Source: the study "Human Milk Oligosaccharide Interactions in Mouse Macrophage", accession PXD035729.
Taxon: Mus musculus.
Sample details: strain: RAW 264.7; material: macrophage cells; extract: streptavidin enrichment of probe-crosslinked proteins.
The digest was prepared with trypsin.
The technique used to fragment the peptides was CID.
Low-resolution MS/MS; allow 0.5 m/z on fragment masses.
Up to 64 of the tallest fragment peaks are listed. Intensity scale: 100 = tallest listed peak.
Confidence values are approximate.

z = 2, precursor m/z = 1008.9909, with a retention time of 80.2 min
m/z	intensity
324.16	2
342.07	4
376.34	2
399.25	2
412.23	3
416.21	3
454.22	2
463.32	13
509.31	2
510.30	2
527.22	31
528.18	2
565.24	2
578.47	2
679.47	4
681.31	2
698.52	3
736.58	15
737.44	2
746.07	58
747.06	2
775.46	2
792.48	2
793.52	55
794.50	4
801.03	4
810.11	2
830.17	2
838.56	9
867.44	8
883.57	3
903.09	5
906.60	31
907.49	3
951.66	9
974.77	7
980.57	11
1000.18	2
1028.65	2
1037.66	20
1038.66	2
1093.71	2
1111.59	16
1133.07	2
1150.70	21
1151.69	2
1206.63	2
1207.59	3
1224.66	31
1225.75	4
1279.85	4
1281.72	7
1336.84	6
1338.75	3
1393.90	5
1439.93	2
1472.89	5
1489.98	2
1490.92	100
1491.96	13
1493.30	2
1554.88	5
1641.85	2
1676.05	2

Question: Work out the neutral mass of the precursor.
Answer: Take the m/z, subtract 1.00728, multiply what remains by 2, and you get 2015.967 Da.

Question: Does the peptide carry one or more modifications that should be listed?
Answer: Yes, namely a TMT 6/10/11-plex tag on K18.

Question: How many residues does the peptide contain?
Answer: 18 residues.

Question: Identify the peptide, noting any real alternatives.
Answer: DPEGQPGGELMLGGTDSK(tmt), probability 99%

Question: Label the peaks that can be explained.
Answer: [(376.34, "y1"), (399.25, "b4"), (463.32, "y2"), (509.31, "b5-18"), (510.30, "b5-17"), (527.22, "b5"), (528.18, "b5 M+1"), (578.47, "y3"), (679.47, "y4"), (681.31, "b7"), (736.58, "y5"), (737.44, "y5 M+1"), (746.07, "y13^2+"), (793.52, "y6"), (794.50, "y6 M+1"), (801.03, "y14-18^2+"), (810.11, "y14^2+"), (838.56, "y15^2+"), (867.44, "b9"), (903.09, "y16^2+"), (906.60, "y7"), (907.49, "y7 M+1"), (951.66, "y17^2+"), (980.57, "b10"), (1037.66, "y8"), (1038.66, "y8 M+1"), (1093.71, "b11-18"), (1111.59, "b11"), (1150.70, "y9"), (1151.69, "y9 M+1"), (1206.63, "b12-18"), (1207.59, "b12-17"), (1224.66, "b12"), (1225.75, "b12 M+1"), (1279.85, "y10"), (1281.72, "b13"), (1336.84, "y11"), (1338.75, "b14"), (1393.90, "y12"), (1472.89, "y13-18"), (1490.92, "y13"), (1491.96, "y13 M+1"), (1554.88, "b16"), (1641.85, "b17")]